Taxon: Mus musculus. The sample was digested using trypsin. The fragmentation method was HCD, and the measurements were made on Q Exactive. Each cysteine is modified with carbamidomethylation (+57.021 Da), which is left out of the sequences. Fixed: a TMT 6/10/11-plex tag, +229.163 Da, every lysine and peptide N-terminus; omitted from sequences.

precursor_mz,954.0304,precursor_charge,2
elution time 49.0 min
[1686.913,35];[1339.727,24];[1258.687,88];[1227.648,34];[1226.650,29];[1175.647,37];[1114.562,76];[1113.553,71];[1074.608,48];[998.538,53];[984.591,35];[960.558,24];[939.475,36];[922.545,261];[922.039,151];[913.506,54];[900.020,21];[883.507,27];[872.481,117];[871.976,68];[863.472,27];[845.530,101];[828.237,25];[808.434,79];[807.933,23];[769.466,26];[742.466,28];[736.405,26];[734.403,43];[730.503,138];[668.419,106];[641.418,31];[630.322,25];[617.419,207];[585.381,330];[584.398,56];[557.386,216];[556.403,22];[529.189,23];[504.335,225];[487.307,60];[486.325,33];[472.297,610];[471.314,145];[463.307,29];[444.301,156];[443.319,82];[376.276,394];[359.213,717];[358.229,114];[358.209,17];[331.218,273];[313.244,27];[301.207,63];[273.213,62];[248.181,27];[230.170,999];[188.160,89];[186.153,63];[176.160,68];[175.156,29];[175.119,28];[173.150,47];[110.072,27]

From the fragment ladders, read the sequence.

A precursor at m/z 954.0304 with charge 2+ means a neutral mass of 1906.046 Da.

Reading from the C-terminal end, the y series starts at water plus a proton (19.018):
y1 376.276: +357.258 = K(+229.16)
y2 504.335: +128.059 = Q
y3 617.419: +113.084 = L/I
y4 730.503: +113.084 = L/I
y5 845.530: +115.027 = D
y6 960.558: +115.028 = D
y7 1074.608: +114.050 = N
y8 1175.647: +101.039 = T
MH+ - last y ion: 731.41 = a gap, left open

Series: b; read from: N-terminus; start: a proton (1.007):
b1 359.213: +358.206 = E with the terminal +229.16
b2 472.297: +113.084 = L/I
b3 585.381: +113.084 = L/I

Across the two ladders, b 585.381 to the complement of y 1175.647: 147.03 = M(+15.99)

This spectrum was matched to ELIM(+15.99)TNDDILQK, which has a computed mass of 1906.049 Da. These steps cannot tell L from I.

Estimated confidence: 0.99
Peak labels:
230.170  cleaved tag
331.218  a1
359.213  b1
376.276  y1
444.301  a2
472.297  b2
486.325  y2-H2O
487.307  y2-NH3
504.335  y2
557.386  a3
585.381  b3
617.419  y3
668.419  b4-CH4SO
730.503  y4
769.466  b5-CH4SO
845.530  y5
883.507  b6-CH4SO
922.039  parent-CH4SO++
922.545  parent-CH4SO++ isotope
960.558  y6
998.538  b7-CH4SO
1074.608  y7
1175.647  y8
1226.650  b9-CH4SO
1227.648  b9-CH4SO isotope
1258.687  y9-CH4SO
1339.727  b10-CH4SO